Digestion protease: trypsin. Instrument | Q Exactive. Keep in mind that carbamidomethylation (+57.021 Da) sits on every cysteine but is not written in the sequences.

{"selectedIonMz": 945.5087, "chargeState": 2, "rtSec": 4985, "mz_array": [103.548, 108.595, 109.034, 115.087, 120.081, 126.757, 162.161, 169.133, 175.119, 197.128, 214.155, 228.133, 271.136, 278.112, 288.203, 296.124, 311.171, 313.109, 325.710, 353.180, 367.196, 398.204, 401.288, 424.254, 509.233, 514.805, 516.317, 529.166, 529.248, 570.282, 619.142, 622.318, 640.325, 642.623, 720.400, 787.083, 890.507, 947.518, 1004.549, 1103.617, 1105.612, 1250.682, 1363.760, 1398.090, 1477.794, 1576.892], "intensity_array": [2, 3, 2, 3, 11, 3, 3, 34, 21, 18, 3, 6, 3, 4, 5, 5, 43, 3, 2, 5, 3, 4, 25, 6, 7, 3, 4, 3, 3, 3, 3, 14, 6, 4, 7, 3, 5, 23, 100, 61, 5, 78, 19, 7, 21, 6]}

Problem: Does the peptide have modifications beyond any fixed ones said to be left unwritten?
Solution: No reportable modification.

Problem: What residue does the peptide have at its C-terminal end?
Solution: R, that is, arginine.

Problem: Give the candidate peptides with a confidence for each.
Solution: ESPVNLFVGGGIGFDIIR
Probability: 99%

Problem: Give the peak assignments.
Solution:
y1 +R: 175.12
y2 +I: 288.20
y3 +I: 401.29
y4 +D: 516.32
y6 +GF: 720.40
y8 +GI: 890.51
y9 +G: 947.52
y10 +G: 1004.55
y11 +V: 1103.62
y12 +F: 1250.68
y13 +L: 1363.76
y14 +N: 1477.79
y15 +V: 1576.89
b6: 640.33
b3-H2O: 296.12
b5-H2O: 509.23
b6-H2O: 622.32
internal-PV-CO: 169.13
internal-PV: 197.13
internal-NL: 228.13
internal-PVN: 311.17
internal-SPVN: 398.20
internal-PVNL: 424.25
Imm-F: 120.08

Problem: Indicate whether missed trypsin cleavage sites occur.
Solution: No missed sites.

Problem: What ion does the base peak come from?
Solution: Peak m/z 1004.549 -> y10: the last 10 residues (GGGIGFDIIR), charge 1+.